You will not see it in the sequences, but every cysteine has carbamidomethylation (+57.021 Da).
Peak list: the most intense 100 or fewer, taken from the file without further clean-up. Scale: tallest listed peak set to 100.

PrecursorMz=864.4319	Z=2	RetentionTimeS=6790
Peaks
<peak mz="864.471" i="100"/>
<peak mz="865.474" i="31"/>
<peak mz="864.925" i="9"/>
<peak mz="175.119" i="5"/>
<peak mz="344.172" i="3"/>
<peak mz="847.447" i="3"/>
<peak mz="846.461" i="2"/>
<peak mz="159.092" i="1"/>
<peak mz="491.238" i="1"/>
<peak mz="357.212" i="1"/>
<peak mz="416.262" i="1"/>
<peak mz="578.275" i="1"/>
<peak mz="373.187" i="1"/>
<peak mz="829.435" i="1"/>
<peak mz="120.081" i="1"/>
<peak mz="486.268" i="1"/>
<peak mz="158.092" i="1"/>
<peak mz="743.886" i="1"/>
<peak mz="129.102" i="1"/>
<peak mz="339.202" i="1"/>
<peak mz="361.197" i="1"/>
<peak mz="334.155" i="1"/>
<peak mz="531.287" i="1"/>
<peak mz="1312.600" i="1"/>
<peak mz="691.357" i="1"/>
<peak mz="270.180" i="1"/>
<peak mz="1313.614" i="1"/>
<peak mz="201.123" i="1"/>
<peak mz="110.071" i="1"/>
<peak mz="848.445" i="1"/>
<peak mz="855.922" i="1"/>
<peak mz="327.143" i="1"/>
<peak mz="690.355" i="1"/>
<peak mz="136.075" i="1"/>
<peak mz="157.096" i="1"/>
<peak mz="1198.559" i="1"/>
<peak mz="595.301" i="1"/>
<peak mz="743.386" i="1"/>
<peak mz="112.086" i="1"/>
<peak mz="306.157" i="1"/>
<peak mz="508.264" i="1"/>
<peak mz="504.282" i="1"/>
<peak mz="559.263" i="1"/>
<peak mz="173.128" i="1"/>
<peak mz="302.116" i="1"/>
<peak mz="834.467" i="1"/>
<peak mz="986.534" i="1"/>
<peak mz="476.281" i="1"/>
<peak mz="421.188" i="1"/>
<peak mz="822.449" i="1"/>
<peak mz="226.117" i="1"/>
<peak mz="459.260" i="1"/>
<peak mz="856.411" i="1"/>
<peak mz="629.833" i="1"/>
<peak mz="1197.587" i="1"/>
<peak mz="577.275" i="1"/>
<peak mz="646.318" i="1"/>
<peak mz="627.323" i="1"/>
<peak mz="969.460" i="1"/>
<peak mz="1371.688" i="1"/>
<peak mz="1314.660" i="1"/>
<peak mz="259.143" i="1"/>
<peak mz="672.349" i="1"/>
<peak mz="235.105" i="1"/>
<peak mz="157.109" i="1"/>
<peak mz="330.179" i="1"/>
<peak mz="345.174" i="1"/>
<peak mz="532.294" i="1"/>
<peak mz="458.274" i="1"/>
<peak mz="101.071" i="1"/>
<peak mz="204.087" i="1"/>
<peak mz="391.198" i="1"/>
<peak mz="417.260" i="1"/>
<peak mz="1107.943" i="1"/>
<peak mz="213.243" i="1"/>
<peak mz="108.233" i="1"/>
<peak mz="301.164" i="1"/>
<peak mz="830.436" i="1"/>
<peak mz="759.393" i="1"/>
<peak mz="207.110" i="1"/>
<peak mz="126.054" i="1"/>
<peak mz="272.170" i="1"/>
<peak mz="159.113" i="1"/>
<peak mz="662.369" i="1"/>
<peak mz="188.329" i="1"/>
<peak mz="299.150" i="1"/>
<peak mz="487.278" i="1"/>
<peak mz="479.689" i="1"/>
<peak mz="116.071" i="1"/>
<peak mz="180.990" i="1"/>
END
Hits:
* [Formyl]-VDVERDNLIDDLQR (85%)
PTMs: formylation on the N-terminus | Molecular formula: C71H118N22O28 | Theoretical neutral mass: 1726.8486 Da | Precursor error: +0.4 ppm | Bonds covered: 7 of 13 | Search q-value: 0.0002 | Measured neutral mass: 1726.849 Da | Order not fixed by the main ion series: V1-D2, V3-D6, N7-L8, L12-Q13
Ion assignments:
| m/z | ion |
|---|---|
| 101.071 | imm. Q |
| 112.086 | imm. R-NH3 |
| 157.109 | y1-H2O+ |
| 158.092 | y1-NH3+ |
| 175.119 | y1+ |
| 416.262 | y3+ |
| 531.287 | y4+ |
| 532.294 | y4+ isotope |
| 646.318 | y5+ |
| 743.386 | y12++ |
| 759.393 | y6+ |
| 855.922 | precursor-NH3++ |
| 969.460 | b8+ |
| 986.534 | y8+ |
| 1197.587 | b10+ |
| 1312.600 | b11+ |
| 1313.614 | b11+ isotope |

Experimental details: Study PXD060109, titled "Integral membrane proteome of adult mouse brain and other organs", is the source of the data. Sample from Mus musculus. The sample: genotype: wild type; material: spleen; extract: integral membrane fraction (carbonate-extracted); time: adult. The digest was prepared with trypsin.